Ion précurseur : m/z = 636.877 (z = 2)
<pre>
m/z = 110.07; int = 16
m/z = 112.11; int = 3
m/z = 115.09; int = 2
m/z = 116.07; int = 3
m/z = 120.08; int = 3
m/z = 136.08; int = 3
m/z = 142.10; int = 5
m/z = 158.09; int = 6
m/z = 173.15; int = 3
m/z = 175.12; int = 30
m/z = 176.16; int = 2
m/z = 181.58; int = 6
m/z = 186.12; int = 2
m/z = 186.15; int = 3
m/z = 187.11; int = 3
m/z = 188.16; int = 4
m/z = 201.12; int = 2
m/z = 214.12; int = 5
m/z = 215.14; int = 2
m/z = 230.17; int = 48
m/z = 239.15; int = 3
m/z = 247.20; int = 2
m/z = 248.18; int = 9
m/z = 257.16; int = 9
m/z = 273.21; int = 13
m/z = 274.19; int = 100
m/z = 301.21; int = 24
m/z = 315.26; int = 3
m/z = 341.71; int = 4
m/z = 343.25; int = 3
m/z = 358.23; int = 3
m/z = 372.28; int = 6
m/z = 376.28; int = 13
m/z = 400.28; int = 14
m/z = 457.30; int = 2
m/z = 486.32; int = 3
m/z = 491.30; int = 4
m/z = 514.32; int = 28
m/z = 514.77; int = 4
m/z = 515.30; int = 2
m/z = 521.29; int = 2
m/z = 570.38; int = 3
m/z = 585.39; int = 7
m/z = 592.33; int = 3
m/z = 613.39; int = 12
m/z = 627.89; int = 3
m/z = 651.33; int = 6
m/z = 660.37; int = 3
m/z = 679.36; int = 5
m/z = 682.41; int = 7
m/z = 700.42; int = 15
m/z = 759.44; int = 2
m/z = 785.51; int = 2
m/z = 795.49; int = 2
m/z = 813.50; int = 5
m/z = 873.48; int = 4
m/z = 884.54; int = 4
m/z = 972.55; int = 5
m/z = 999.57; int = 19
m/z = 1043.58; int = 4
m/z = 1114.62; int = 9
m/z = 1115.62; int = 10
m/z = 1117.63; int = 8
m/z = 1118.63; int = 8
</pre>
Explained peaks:
ion	m/z
y1 +R	175.12
y2 +V	274.19
y6	660.37
y7 +V	759.44
y8 +N	873.48
y9 +V	972.55
b1 +[TMT6plex]-A	301.21
b2 +V	400.28
b3 +N	514.32
b4 +V	613.39
b5 +S	700.42
b6 +L	813.50
b7 +A	884.54
b8 +D	999.57
y1-NH3	158.09
y2-NH3	257.16
b5-H2O	682.41
b6-H2O	795.49
a1	273.21
a2	372.28
a3	486.32
a4	585.39
a6	785.51
int. VN-CO	186.12
int. VS	187.11
int. SL	201.12
int. VN	214.12
tag ion	230.17
Candidates:
* [TMT6plex]-AVNVSLADVR, probability 0.99
Molecular formula: C52[13C]4H98N15[15N]O17
Theoretical neutral mass: 1271.7400 Da
Intensity explained: 69%
Bond coverage: 9 of 9
From protein: Pleckstrin homology domain containing, family A member 5 (Plekha5, E9Q6H8)
Species: Mus musculus

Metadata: The sample under study is from Mus musculus. Digest: trypsin. Run on Orbitrap Eclipse, fragmented with HCD.